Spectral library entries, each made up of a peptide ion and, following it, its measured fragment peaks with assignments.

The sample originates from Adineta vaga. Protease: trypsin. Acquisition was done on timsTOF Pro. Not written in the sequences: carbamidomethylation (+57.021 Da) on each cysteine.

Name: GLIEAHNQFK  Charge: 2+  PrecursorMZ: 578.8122
> 243.134	42 internal IE
> 284.198	116 b3
> 294.181	43 y2
> 323.144	83
> 337.176	39 y5^2
> 371.193	39
> 372.694	42 y6^2
> 380.168	48 internal HNQ
> 385.244	43 a4
> 390.179	55 internal NQF
> 404.228	53 y3-H2O
> 405.214	73 y3-NH3
> 408.163	35
> 413.241	65 b4
> 422.238	60 y3
> 423.240	71
> 428.208	82 y7-H2O^2
> 434.181	37
> 437.212	128 y7^2
> 437.723	82
> 451.217	185
> 452.192	115 internal EAHN
> 469.218	75
> 485.748	41
> 493.759	318 y8^2
> 499.243	42
> 501.248	35
> 519.257	85 y4-NH3
> 527.239	54 internal HNQF
> 532.266	37
> 536.285	470 y4
> 550.300	135 y9^2
> 561.289	37
> 562.240	78
> 563.238	79
> 565.274	108
> 569.804	70 p-H2O^2
> 570.290	68 p-NH3^2
> 582.299	75
> 593.342	97 a6
> 598.272	156
> 621.336	85 b6
> 656.323	99 y5-NH3
> 673.344	572 y5
> 682.295	36
> 693.331	147
> 699.323	75
> 727.328	228
> 735.382	72 b7
> 744.381	938 y6
> 752.404	117
> 838.385	71
> 840.403	79
> 855.409	193 y7-H2O
> 856.400	243 y7-NH3
> 863.441	152 b8
> 873.424	999 y7
> 914.543	50
> 932.458	90
> 969.479	66 y8-NH3
> 986.504	411 y8
> 1010.507	45 b9
> 1028.523	35
> 1047.484	62
Confidence: 99%

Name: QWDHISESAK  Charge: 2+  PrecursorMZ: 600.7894
> 272.115	65
> 279.124	115
> 286.108	78
> 296.151	399
> 302.117	64
> 305.181	256 y3
> 322.187	67
> 324.145	247
> 384.685	107
> 421.166	168
> 430.170	58 b3
> 434.223	139 y4
> 439.174	159 internal WDH
> 439.693	140 b7-H2O^2
> 443.169	98
> 451.234	82
> 474.241	65
> 489.177	78
> 521.252	355 y5
> 523.754	67
> 528.297	61
> 535.801	69
> 537.276	93
> 548.267	59
> 558.777	59
> 567.228	383 b4
> 568.238	105
> 570.235	63
> 578.347	66
> 579.802	58
> 582.775	64
> 587.312	153
> 591.784	67 p-H2O^2
> 592.292	153
> 592.313	110
> 593.315	136
> 602.761	66
> 602.792	63
> 602.820	107
> 609.336	83
> 634.340	125 y6
> 635.738	65
> 642.280	95
> 644.373	321
> 652.322	90 a5
> 680.317	346 b5
> 715.413	356
> 745.368	59
> 749.336	114 b6-H2O
> 762.404	182
> 767.345	113 b6
> 852.473	73
> 859.416	62
> 877.427	999
> 878.368	152
> 896.390	236 b7
> 955.444	151
> 965.402	100 b8-H2O
> 983.421	113 b8
> 984.422	166
> 1054.457	131 b9
> 1063.465	72
> 1063.509	573
> 1064.483	66
Confidence: 99%

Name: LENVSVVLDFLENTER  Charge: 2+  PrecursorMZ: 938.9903
> 226.079	89
> 243.134	83 b2
> 283.139	132
> 326.134	84
> 357.178	719 b3
> 382.208	60
> 394.176	67
> 399.260	64 internal SVVL
> 407.265	72
> 411.224	63
> 412.186	54
> 426.197	79
> 428.251	316 a4
> 430.192	58 internal ENVS
> 456.245	517 b4
> 458.188	91
> 470.261	74
> 499.289	56
> 508.238	57
> 515.286	64
> 519.251	252 y4
> 525.270	373 b5-H2O
> 529.264	81
> 543.278	254 b5
> 583.316	63
> 596.345	118
> 597.337	127
> 607.305	93
> 607.344	126
> 610.322	53
> 612.367	56
> 614.352	136 a6
> 624.338	818 b6-H2O
> 625.331	547
> 628.335	110
> 642.347	561 b6
> 648.296	457 y5
> 713.422	58 a7
> 723.399	241 b7-H2O
> 724.387	237 b7-NH3
> 725.401	149
> 737.817	90
> 741.413	414 b7
> 761.378	538 y6
> 833.397	69
> 836.487	64 b8-H2O
> 837.469	92 b8-NH3
> 854.498	331 b8
> 892.894	60
> 908.445	403 y7
> 913.470	68
> 919.425	132
> 930.487	83
> 931.928	72
> 969.525	79 b9
> 970.528	87 b9 M+1
> 1023.472	833 y8
> 1116.588	66 b10
> 1117.599	70 b10 M+1
> 1136.558	999 y9
> 1235.628	874 y10
> 1334.690	120 y11
> 1337.714	69
> 1421.728	361 y12
Confidence: 99%

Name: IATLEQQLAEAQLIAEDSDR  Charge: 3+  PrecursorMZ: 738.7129
> 329.147	31 internal EAQ
> 355.236	20 internal QLI
> 377.179	45 y3
> 381.252	24 b4-H2O
> 392.716	32
> 400.184	61 internal AEAQ
> 403.188	25 y7^2
> 415.219	27 internal ATLE
> 442.229	25 internal QLAE
> 449.257	67
> 459.728	23 y8^2
> 484.776	51
> 492.206	92 y4
> 510.290	28 b5-H2O
> 513.265	35
> 514.755	52 y9-H2O^2
> 528.307	47 b5
> 543.277	24
> 549.298	131
> 553.259	19
> 570.288	36
> 584.814	123
> 593.330	31
> 600.304	21
> 604.223	20 y5-NH3
> 621.247	343 y5
> 627.351	20
> 638.350	24 b6-H2O
> 639.343	28 b6-NH3
> 642.332	23
> 648.845	28
> 656.361	54 b6
> 672.336	29
> 674.275	53 y6-H2O
> 692.286	999 y6
> 705.390	80
> 713.377	53
> 749.390	20
> 754.410	25
> 766.412	96 b7-H2O
> 769.384	22
> 784.416	276 b7
> 787.354	20 y7-H2O
> 805.368	811 y7
> 855.458	50
> 879.491	71 b8-H2O
> 881.488	22
> 897.506	138 b8
> 918.449	366 y8
> 950.538	41 b9-H2O
> 951.523	35 b9-NH3
> 968.538	170 b9
> 984.499	49
> 1011.516	25
> 1029.490	23 y9-NH3
> 1046.514	104 y9
> 1079.562	20 b10-H2O
> 1097.584	117 b10
> 1117.547	52 y10
> 1168.623	78 b11
> 1185.641	28
> 1246.595	39 y11
> 1296.682	49 b12
> 1317.624	23 y12
Confidence: 99%

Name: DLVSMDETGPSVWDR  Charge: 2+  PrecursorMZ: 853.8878
> 201.124	66 a2
> 229.119	169 b2
> 328.187	269 b3
> 397.206	378 b4-H2O
> 415.218	278 b4
> 433.177	80 internal VSMD
> 463.146	98 internal SMDE
> 476.227	515 y3
> 479.230	81
> 500.255	70
> 528.247	225 b5-H2O
> 547.216	94
> 548.248	71
> 564.203	72
> 574.287	58
> 575.294	84 y4
> 607.284	84
> 645.332	71
> 649.750	58
> 661.287	89 b6
> 662.321	58 y5
> 667.353	79
> 667.866	62
> 690.300	159 y12^2
> 691.376	69
> 692.255	81
> 702.306	75
> 730.826	105 y13-H2O^2
> 739.832	208 y13^2
> 753.356	106
> 759.380	701 y6
> 759.475	98
> 761.387	87
> 772.312	57 b7-H2O
> 772.335	63
> 774.307	56
> 789.328	63
> 790.329	125 b7
> 816.398	999 y7
> 844.877	182 p-H2O^2
> 845.847	133
> 855.878	72
> 855.930	123
> 867.435	61
> 873.368	84 b8-H2O
> 889.453	97
> 891.374	161 b8
> 892.389	94
> 917.448	749 y8
> 930.384	74 b9-H2O
> 952.407	63
> 960.492	77
> 1029.496	109
> 1046.491	295 y9
> 1048.482	102
> 1080.505	92
> 1092.606	92
> 1133.477	70
> 1133.996	59
> 1161.515	416 y10
> 1216.577	97
> 1292.562	134 y11
> 1293.566	182 y11 M+1
> 1379.587	276 y12
Confidence: 99%